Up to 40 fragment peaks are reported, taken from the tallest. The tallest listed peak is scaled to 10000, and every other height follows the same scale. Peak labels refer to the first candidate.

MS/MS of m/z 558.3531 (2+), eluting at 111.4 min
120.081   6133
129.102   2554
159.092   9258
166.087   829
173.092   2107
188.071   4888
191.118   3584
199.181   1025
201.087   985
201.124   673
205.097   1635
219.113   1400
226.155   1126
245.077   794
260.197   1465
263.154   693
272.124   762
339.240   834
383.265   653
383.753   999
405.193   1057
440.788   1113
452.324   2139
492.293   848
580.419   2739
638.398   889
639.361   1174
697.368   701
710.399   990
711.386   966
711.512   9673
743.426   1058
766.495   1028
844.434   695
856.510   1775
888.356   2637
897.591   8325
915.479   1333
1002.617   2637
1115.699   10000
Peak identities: 1115.699 parent, 711.512 y6, 159.092 W immonium, 897.591 y7, 120.081 F immonium, 191.118 a2, 580.419 internal PKILK, 452.324 internal PKIL, 856.510 b7, 260.197 y2, 219.113 b2, 226.155 internal PK, 440.788 y7-17^2+, 743.426 b6, 405.193 b3, 339.240 internal PKI
Peptide: FAWPKILKI
Certainty: 99%
Precursor mass error: +1.2 ppm | Backbone bonds with an ion: 4 of 8 | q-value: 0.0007 | Measured neutral mass: 1114.692 Da
Apparently also in the isolation window: AEAFLEHLW, charge 2, m/z 558.28; its peaks: 201.087 b2, 205.097 y1, 272.124 b3, 697.368 y5, 844.434 y6, 915.479 y7

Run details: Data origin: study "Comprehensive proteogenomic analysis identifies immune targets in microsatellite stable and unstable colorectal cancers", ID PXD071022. The sample material stems from Homo sapiens. Experimental condition: material: primary tumor tissue (large intestine); clinical group: colorectal adenocarcinoma; extract: HLA class I peptides (W6/32 immunoprecipitation). The peptides were not produced by a protease digestion step. The data come from Orbitrap Ascend.